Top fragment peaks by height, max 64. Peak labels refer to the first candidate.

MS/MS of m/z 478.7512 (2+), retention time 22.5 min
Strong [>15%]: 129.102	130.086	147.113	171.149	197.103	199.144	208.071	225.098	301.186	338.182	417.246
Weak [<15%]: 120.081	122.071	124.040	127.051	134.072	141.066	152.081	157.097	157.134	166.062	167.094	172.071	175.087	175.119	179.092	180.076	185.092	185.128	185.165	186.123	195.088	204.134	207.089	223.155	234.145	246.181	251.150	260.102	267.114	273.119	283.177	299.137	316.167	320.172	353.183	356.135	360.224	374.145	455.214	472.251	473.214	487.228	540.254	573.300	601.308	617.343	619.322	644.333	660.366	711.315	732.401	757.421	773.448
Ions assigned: 147.113 is y1 +K | 246.181 is y2 +V | 360.224 is y3 +N | 417.246 is y4 +G | 619.322 is y5 +W(ox) | 732.401 is y6 +I | 225.098 is b2 +SH | 338.182 is b3 +I | 540.254 is b4 +W(ox) | 299.137 is b5++ +G | 711.315 is b6 +N | 129.102 is y1-H2O | 130.086 is y1-NH3 | 207.089 is b2-H2O | 320.172 is b3-H2O | 197.103 is a2 | 374.145 is int(W(ox)GN) | 473.214 is int(W(ox)GNV) | 487.228 is int(IW(ox)GN)
Best candidate: SHIW(ox)GNVK
Conf.: 90%
Other contenders: -
Mods: oxidation on W4 | Theoretical neutral mass: 955.4876 Da | Precursor error: +0.3 ppm | Matched intensity: 43% | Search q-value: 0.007 | From protein: 3-oxoacyl-[acyl-carrier-protein] synthase 1 (fabB, B4EZG2) | Location: 46-53 | Species: Proteus mirabilis | Measured neutral mass: 955.488 Da

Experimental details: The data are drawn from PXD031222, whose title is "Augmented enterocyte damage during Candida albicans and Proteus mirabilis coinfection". Species listed for the study: Candida albicans and Proteus mirabilis HI4320. Experimental condition: strain: HI4320; medium: KBM cell culture medium; treatment: none (unconditioned medium); time: 5 h. Digestion enzyme: trypsin. Mass spectrometer used: Q Exactive HF.